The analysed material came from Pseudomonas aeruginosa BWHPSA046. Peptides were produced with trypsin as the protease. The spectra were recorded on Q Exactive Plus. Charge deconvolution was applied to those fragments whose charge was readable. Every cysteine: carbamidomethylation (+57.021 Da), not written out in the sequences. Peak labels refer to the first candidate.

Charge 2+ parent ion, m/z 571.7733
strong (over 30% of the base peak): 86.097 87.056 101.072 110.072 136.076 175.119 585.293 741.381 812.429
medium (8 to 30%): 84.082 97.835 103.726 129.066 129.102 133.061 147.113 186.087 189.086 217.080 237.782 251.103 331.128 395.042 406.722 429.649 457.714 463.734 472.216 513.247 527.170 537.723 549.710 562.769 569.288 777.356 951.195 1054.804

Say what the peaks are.
175.12 (y1 +R), 472.22 (y3 +HC), 585.29 (y4 +L), 741.38 (y6 +GV), 812.43 (y7 +A), 463.73 (y8++ +N), 217.08 (b2 +TD), 331.13 (b3 +N), 189.09 (a2), 562.77 (p-H2O++), 101.07 (int(AG-CO)), 129.07 (int(AG)), 186.09 (int(NA)), 86.10 (L/I immonium), 87.06 (N immonium), 110.07 (H immonium)

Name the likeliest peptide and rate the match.
TDNAGVLHCR
Assignment confidence: very high, 99%

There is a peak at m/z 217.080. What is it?
At m/z 217.080 the ion is b2, which denotes the first 2 residues (TD), charge 1+.

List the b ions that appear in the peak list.
b2 and b3.

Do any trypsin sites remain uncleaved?
No missed cleavages.